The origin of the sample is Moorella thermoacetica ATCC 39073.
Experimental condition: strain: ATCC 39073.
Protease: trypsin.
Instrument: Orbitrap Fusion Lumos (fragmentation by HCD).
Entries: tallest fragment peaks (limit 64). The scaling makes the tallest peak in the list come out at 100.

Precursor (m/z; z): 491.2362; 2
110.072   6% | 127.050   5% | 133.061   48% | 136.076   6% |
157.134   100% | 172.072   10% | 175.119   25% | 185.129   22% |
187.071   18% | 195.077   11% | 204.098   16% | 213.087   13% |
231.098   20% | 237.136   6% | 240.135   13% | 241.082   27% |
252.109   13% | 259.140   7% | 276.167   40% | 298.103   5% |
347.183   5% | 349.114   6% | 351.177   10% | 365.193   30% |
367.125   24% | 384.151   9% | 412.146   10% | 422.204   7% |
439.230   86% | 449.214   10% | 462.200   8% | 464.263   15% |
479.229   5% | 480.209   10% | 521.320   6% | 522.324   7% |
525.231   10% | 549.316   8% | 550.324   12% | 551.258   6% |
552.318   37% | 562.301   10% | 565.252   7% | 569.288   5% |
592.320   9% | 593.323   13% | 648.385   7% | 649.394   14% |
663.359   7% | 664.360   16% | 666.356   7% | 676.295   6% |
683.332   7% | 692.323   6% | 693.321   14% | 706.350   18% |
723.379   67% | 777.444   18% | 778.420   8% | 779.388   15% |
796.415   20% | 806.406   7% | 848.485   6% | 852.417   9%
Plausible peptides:
  EEGNIYTR: 99%
Elemental formula: C41H64N12O16
Calculated monoisotopic mass: 980.4563 Da
Intensity explained: 37%
Measured neutral mass: 980.458 Da
Residues whose order the peaks leave open: none
Matched peaks:
110.072   6% <unassigned> | 127.050   5% <unassigned> | 133.061   48% <unassigned> | 136.076   6% <immonium Y> |
157.134   100% <unassigned> | 172.072   10% <unassigned> | 175.119   25% <y1> | 185.129   22% <unassigned> |
187.071   18% <unassigned> | 195.077   11% <unassigned> | 204.098   16% <unassigned> | 213.087   13% <unassigned> |
231.098   20% <a2> | 237.136   6% <unassigned> | 240.135   13% <unassigned> | 241.082   27% <b2-H2O> |
252.109   13% <unassigned> | 259.140   7% <y2-NH3> | 276.167   40% <y2> | 298.103   5% <b3-H2O> |
347.183   5% <unassigned> | 349.114   6% <unassigned> | 351.177   10% <unassigned> | 365.193   30% <unassigned> |
367.125   24% <unassigned> | 384.151   9% <unassigned> | 412.146   10% <b4-H2O> | 422.204   7% <y3-NH3> |
439.230   86% <y3> | 449.214   10% <unassigned> | 462.200   8% <unassigned> | 464.263   15% <unassigned> |
479.229   5% <unassigned> | 480.209   10% <unassigned> | 521.320   6% <unassigned> | 522.324   7% <unassigned> |
525.231   10% <b5-H2O> | 549.316   8% <unassigned> | 550.324   12% <unassigned> | 551.258   6% <unassigned> |
552.318   37% <y4> | 562.301   10% <unassigned> | 565.252   7% <unassigned> | 569.288   5% <unassigned> |
592.320   9% <unassigned> | 593.323   13% <unassigned> | 648.385   7% <unassigned> | 649.394   14% <unassigned> |
663.359   7% <unassigned> | 664.360   16% <unassigned> | 666.356   7% <y5> | 676.295   6% <unassigned> |
683.332   7% <unassigned> | 692.323   6% <unassigned> | 693.321   14% <unassigned> | 706.350   18% <y6-NH3> |
723.379   67% <y6> | 777.444   18% <unassigned> | 778.420   8% <unassigned> | 779.388   15% <unassigned> |
796.415   20% <unassigned> | 806.406   7% <unassigned> | 848.485   6% <unassigned> | 852.417   9% <y7>